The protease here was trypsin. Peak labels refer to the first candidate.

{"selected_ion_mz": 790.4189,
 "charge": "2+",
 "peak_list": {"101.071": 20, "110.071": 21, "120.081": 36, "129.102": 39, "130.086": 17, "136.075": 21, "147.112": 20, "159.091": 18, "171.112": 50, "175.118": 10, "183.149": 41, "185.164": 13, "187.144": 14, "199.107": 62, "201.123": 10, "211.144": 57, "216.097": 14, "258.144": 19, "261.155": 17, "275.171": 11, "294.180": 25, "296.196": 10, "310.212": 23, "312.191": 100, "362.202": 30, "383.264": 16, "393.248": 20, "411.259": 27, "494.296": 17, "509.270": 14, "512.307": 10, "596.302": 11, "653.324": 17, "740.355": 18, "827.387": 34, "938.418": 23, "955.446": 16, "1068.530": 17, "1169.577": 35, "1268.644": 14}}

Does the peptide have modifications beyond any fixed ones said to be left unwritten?
No modifications to list.

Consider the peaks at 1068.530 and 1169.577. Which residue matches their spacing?
The peaks are 101.047 apart, matching threonine (T) with residue mass 101.048.

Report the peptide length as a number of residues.
The peptide is 15 residues long.

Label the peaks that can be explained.
m/z 147.112: y(1)
m/z 275.171: y(2)
m/z 362.202: y(3)
m/z 509.270: y(4)
m/z 596.302: y(5)
m/z 653.324: y(6)
m/z 740.355: y(7)
m/z 827.387: y(8)
m/z 955.446: y(9)
m/z 1068.530: y(10)
m/z 1169.577: y(11)
m/z 1268.644: y(12)
m/z 199.107: b(2)
m/z 312.191: b(3)
m/z 411.259: b(4)
m/z 512.307: b(5)
m/z 129.102: y(1)-H2O
m/z 130.086: y(1)-NH3
m/z 258.144: y(2)-NH3
m/z 938.418: y(9)-NH3
m/z 294.180: b(3)-H2O
m/z 393.248: b(4)-H2O
m/z 494.296: b(5)-H2O
m/z 171.112: a(2)
m/z 383.264: a(4)
m/z 183.149: PL-CO internal
m/z 201.123: VT internal
m/z 211.144: PL internal
m/z 216.097: QS internal
m/z 310.212: PLV internal
m/z 101.071: Imm-Q
m/z 120.081: Imm-F

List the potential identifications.
TPLVTIQSSGSFSQK - 0.99

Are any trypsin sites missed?
Count: 0.

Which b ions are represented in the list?
b2, b3, b4 and b5.

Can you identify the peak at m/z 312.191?
Assignment for m/z 312.191: b(3), i.e. the first 3 residues (TPL), charge 1+.